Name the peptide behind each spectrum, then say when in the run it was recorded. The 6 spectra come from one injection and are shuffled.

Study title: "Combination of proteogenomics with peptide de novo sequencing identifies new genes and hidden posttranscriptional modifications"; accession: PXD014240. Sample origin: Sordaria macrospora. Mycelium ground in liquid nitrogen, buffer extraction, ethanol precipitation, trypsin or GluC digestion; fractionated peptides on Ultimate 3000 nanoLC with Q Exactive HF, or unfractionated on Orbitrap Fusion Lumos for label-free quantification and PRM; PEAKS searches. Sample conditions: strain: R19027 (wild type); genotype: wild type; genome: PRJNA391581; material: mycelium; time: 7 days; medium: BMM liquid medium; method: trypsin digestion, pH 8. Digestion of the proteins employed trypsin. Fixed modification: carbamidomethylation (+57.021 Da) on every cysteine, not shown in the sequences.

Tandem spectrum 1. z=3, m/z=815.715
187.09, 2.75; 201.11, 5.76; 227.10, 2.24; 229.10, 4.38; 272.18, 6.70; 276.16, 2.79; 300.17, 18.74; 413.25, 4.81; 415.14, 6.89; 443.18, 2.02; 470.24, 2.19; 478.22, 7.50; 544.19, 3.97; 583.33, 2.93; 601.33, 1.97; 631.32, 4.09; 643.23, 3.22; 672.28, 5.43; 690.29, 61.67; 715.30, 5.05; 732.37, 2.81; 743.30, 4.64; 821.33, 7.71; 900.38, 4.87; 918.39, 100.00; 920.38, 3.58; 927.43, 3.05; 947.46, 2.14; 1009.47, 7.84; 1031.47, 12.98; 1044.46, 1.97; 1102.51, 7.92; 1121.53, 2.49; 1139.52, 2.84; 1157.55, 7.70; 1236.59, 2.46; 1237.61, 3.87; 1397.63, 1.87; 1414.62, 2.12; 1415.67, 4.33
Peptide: LWLSTPESEGGWALPMPDSDEK, probability 0.99
Fragment matches:
187.09, 2.75 "y3-H2O++"; 201.11, 5.76 "int(PM-CO)"; 227.10, 2.24 "int(PE)"; 229.10, 4.38 "int(PM)"; 272.18, 6.70 "a2"; 276.16, 2.79 "y2"; 300.17, 18.74 "b2"; 413.25, 4.81 "b3"; 415.14, 6.89 "int(PDSD)"; 443.18, 2.02 "int(PESE)"; 470.24, 2.19 "unassigned"; 478.22, 7.50 "y4"; 544.19, 3.97 "int(PDSDE)"; 583.33, 2.93 "b5-H2O"; 601.33, 1.97 "b5"; 631.32, 4.09 "unassigned"; 643.23, 3.22 "unassigned"; 672.28, 5.43 "y6-H2O"; 690.29, 61.67 "y6"; 715.30, 5.05 "unassigned"; 732.37, 2.81 "unassigned"; 743.30, 4.64 "unassigned"; 821.33, 7.71 "y7"; 900.38, 4.87 "y8-H2O"; 918.39, 100.00 "y8"; 920.38, 3.58 "unassigned"; 927.43, 3.05 "unassigned"; 947.46, 2.14 "unassigned"; 1009.47, 7.84 "unassigned"; 1031.47, 12.98 "y9"; 1044.46, 1.97 "unassigned"; 1102.51, 7.92 "y10"; 1121.53, 2.49 "unassigned"; 1139.52, 2.84 "unassigned"; 1157.55, 7.70 "b11"; 1236.59, 2.46 "unassigned"; 1237.61, 3.87 "unassigned"; 1397.63, 1.87 "unassigned"; 1414.62, 2.12 "unassigned"; 1415.67, 4.33 "unassigned"
tR = 88.6 min

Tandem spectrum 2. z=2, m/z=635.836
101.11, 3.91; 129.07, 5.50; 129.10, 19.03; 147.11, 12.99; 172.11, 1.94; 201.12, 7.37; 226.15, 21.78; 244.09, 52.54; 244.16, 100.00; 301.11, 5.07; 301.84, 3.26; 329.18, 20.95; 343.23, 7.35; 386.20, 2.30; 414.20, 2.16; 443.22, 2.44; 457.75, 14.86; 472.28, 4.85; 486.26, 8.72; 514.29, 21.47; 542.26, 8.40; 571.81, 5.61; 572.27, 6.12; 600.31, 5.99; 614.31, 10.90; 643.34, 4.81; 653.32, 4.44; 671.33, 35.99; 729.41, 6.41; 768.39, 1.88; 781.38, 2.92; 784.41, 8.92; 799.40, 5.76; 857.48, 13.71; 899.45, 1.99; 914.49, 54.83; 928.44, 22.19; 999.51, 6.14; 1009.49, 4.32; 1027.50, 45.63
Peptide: AGDIGGAKEEVPK, probability 0.99
Fragment matches:
101.11, 3.91 "imm(K)"; 129.07, 5.50 "b2"; 129.10, 19.03 "y1-H2O"; 147.11, 12.99 "y1"; 172.11, 1.94 "unassigned"; 201.12, 7.37 "unassigned"; 226.15, 21.78 "y2-H2O"; 244.09, 52.54 "b3"; 244.16, 100.00 "y2"; 301.11, 5.07 "unassigned"; 301.84, 3.26 "unassigned"; 329.18, 20.95 "int(AKE)"; 343.23, 7.35 "y3"; 386.20, 2.30 "a5"; 414.20, 2.16 "b5"; 443.22, 2.44 "unassigned"; 457.75, 14.86 "y9++"; 472.28, 4.85 "y4"; 486.26, 8.72 "int(KEEV)"; 514.29, 21.47 "y10++"; 542.26, 8.40 "b7"; 571.81, 5.61 "y11++"; 572.27, 6.12 "unassigned"; 600.31, 5.99 "y12++"; 614.31, 10.90 "unassigned"; 643.34, 4.81 "unassigned"; 653.32, 4.44 "b8-NH3"; 671.33, 35.99 "unassigned"; 729.41, 6.41 "y6"; 768.39, 1.88 "unassigned"; 781.38, 2.92 "b9-H2O"; 784.41, 8.92 "unassigned"; 799.40, 5.76 "b9"; 857.48, 13.71 "y8"; 899.45, 1.99 "unassigned"; 914.49, 54.83 "y9"; 928.44, 22.19 "b10"; 999.51, 6.14 "a11"; 1009.49, 4.32 "b11-H2O"; 1027.50, 45.63 "b11"
tR = 10.7 min

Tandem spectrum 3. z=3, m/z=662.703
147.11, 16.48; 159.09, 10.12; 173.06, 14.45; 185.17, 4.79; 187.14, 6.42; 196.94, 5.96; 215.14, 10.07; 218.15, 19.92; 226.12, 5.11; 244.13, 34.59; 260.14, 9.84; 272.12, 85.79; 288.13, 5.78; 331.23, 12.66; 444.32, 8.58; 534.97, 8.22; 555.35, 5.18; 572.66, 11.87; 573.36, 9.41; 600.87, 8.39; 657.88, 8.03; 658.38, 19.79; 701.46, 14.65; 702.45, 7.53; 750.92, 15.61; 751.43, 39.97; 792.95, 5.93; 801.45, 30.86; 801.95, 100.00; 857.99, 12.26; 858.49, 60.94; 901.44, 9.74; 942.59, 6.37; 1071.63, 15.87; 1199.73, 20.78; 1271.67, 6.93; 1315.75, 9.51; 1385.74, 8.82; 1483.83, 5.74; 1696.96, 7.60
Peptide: DGVITWDKEQIKEILAK, probability 0.99
Fragment matches:
147.11, 16.48 "y1"; 159.09, 10.12 "imm(W)"; 173.06, 14.45 "b2"; 185.17, 4.79 "unassigned"; 187.14, 6.42 "int(IT-CO)"; 196.94, 5.96 "unassigned"; 215.14, 10.07 "int(IT)"; 218.15, 19.92 "y2"; 226.12, 5.11 "unassigned"; 244.13, 34.59 "a3"; 260.14, 9.84 "int(TW-CO)"; 272.12, 85.79 "b3"; 288.13, 5.78 "int(TW)"; 331.23, 12.66 "y3"; 444.32, 8.58 "y4"; 534.97, 8.22 "unassigned"; 555.35, 5.18 "y5-H2O"; 572.66, 11.87 "unassigned"; 573.36, 9.41 "y5"; 600.87, 8.39 "unassigned"; 657.88, 8.03 "y11++"; 658.38, 19.79 "unassigned"; 701.46, 14.65 "y6"; 702.45, 7.53 "unassigned"; 750.92, 15.61 "y12++"; 751.43, 39.97 "unassigned"; 792.95, 5.93 "unassigned"; 801.45, 30.86 "y13++"; 801.95, 100.00 "unassigned"; 857.99, 12.26 "y14++"; 858.49, 60.94 "unassigned"; 901.44, 9.74 "unassigned"; 942.59, 6.37 "y8"; 1071.63, 15.87 "y9"; 1199.73, 20.78 "y10"; 1271.67, 6.93 "unassigned"; 1315.75, 9.51 "unassigned"; 1385.74, 8.82 "unassigned"; 1483.83, 5.74 "unassigned"; 1696.96, 7.60 "y14-H2O"
tR = 62.6 min

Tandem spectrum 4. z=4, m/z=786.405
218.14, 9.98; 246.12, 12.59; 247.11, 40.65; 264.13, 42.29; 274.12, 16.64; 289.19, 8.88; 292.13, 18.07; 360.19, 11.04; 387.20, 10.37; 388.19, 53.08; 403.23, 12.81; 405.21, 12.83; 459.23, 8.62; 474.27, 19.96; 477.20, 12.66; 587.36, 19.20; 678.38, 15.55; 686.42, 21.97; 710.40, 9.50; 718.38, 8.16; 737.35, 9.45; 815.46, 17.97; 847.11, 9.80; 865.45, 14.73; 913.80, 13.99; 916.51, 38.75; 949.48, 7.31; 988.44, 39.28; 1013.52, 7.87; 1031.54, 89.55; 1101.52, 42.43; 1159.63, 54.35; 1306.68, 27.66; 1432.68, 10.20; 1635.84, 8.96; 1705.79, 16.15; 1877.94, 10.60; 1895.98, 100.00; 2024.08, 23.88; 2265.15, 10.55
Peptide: QYLAENGTEIKPYTDLFKDTEVLANAAK, probability 0.99
Fragment matches:
218.14, 9.98 "unassigned"; 246.12, 12.59 "unassigned"; 247.11, 40.65 "unassigned"; 264.13, 42.29 "a2"; 274.12, 16.64 "b2-H2O"; 289.19, 8.88 "y3"; 292.13, 18.07 "b2"; 360.19, 11.04 "unassigned"; 387.20, 10.37 "b3-H2O"; 388.19, 53.08 "b3-NH3"; 403.23, 12.81 "y4"; 405.21, 12.83 "b3"; 459.23, 8.62 "b4-NH3"; 474.27, 19.96 "y5"; 477.20, 12.66 "int(PYTD)"; 587.36, 19.20 "y6"; 678.38, 15.55 "unassigned"; 686.42, 21.97 "y7"; 710.40, 9.50 "y13++"; 718.38, 8.16 "unassigned"; 737.35, 9.45 "int(PYTDLF)"; 815.46, 17.97 "y8"; 847.11, 9.80 "unassigned"; 865.45, 14.73 "unassigned"; 913.80, 13.99 "unassigned"; 916.51, 38.75 "y9"; 949.48, 7.31 "unassigned"; 988.44, 39.28 "b9-H2O"; 1013.52, 7.87 "y10-H2O"; 1031.54, 89.55 "y10"; 1101.52, 42.43 "b10-H2O"; 1159.63, 54.35 "y11"; 1306.68, 27.66 "y12"; 1432.68, 10.20 "unassigned"; 1635.84, 8.96 "y15"; 1705.79, 16.15 "b15-H2O"; 1877.94, 10.60 "y17-H2O"; 1895.98, 100.00 "y17"; 2024.08, 23.88 "y18"; 2265.15, 10.55 "unassigned"
tR = 74.2 min

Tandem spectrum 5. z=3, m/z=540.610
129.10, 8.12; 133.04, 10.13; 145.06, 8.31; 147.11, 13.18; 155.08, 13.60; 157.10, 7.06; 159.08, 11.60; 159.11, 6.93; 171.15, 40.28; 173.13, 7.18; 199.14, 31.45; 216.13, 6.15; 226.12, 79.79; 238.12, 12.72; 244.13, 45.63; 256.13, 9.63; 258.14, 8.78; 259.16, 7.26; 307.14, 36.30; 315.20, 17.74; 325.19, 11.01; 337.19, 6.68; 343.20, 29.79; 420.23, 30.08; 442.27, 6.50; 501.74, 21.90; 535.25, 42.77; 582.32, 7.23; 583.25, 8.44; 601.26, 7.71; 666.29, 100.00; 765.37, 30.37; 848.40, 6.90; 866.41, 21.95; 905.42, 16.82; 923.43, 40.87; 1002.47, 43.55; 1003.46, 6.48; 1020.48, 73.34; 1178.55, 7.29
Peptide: GSVVVGTPGTVMDLCK, probability 0.99
Fragment matches:
129.10, 8.12 "y1-H2O"; 133.04, 10.13 "imm(C(cam))"; 145.06, 8.31 "b2"; 147.11, 13.18 "y1"; 155.08, 13.60 "int(PG)"; 157.10, 7.06 "int(VG)"; 159.08, 11.60 "int(GT)"; 159.11, 6.93 "unassigned"; 171.15, 40.28 "int(VV-CO)"; 173.13, 7.18 "unassigned"; 199.14, 31.45 "int(VV)"; 216.13, 6.15 "a3"; 226.12, 79.79 "b3-H2O"; 238.12, 12.72 "int(GTP-H2O)"; 244.13, 45.63 "b3"; 256.13, 9.63 "int(GTP)"; 258.14, 8.78 "int(VGT)"; 259.16, 7.26 "unassigned"; 307.14, 36.30 "y2"; 315.20, 17.74 "a4"; 325.19, 11.01 "b4-H2O"; 337.19, 6.68 "unassigned"; 343.20, 29.79 "b4"; 420.23, 30.08 "y3"; 442.27, 6.50 "b5"; 501.74, 21.90 "y9-H2O++"; 535.25, 42.77 "y4"; 582.32, 7.23 "b7-H2O"; 583.25, 8.44 "unassigned"; 601.26, 7.71 "int(PGTVMD)"; 666.29, 100.00 "y5"; 765.37, 30.37 "y6"; 848.40, 6.90 "y7-H2O"; 866.41, 21.95 "y7"; 905.42, 16.82 "y8-H2O"; 923.43, 40.87 "y8"; 1002.47, 43.55 "y9-H2O"; 1003.46, 6.48 "y9-NH3"; 1020.48, 73.34 "y9"; 1178.55, 7.29 "y11"
tR = 56.2 min

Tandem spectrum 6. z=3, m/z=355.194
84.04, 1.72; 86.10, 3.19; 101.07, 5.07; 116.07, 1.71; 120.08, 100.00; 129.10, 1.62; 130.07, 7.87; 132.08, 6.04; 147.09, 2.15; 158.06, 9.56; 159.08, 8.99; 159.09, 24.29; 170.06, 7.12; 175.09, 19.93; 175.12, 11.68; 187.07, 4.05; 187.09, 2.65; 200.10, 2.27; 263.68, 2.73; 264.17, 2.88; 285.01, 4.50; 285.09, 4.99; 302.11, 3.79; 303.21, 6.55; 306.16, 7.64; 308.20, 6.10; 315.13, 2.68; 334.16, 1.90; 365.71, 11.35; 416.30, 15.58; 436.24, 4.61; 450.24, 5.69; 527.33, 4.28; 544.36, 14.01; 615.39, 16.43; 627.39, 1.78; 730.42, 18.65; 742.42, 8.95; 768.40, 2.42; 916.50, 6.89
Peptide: FWDAQLKR, probability 0.99
Fragment matches:
84.04, 1.72 "imm(Q-NH3)"; 86.10, 3.19 "imm(L/I)"; 101.07, 5.07 "imm(Q)"; 116.07, 1.71 "unassigned"; 120.08, 100.00 "imm(F)"; 129.10, 1.62 "unassigned"; 130.07, 7.87 "unassigned"; 132.08, 6.04 "unassigned"; 147.09, 2.15 "unassigned"; 158.06, 9.56 "unassigned"; 159.08, 8.99 "int(DA-CO)"; 159.09, 24.29 "imm(W)"; 170.06, 7.12 "unassigned"; 175.09, 19.93 "unassigned"; 175.12, 11.68 "y1"; 187.07, 4.05 "int(DA)"; 187.09, 2.65 "unassigned"; 200.10, 2.27 "int(AQ)"; 263.68, 2.73 "unassigned"; 264.17, 2.88 "y4-NH3++"; 285.01, 4.50 "unassigned"; 285.09, 4.99 "unassigned"; 302.11, 3.79 "int(WD)"; 303.21, 6.55 "y2"; 306.16, 7.64 "a2"; 308.20, 6.10 "y5++"; 315.13, 2.68 "int(DAQ)"; 334.16, 1.90 "b2"; 365.71, 11.35 "y6++"; 416.30, 15.58 "y3"; 436.24, 4.61 "unassigned"; 450.24, 5.69 "y7-NH3++"; 527.33, 4.28 "y4-NH3"; 544.36, 14.01 "y4"; 615.39, 16.43 "y5"; 627.39, 1.78 "unassigned"; 730.42, 18.65 "y6"; 742.42, 8.95 "unassigned"; 768.40, 2.42 "unassigned"; 916.50, 6.89 "y7"
tR = 27.7 min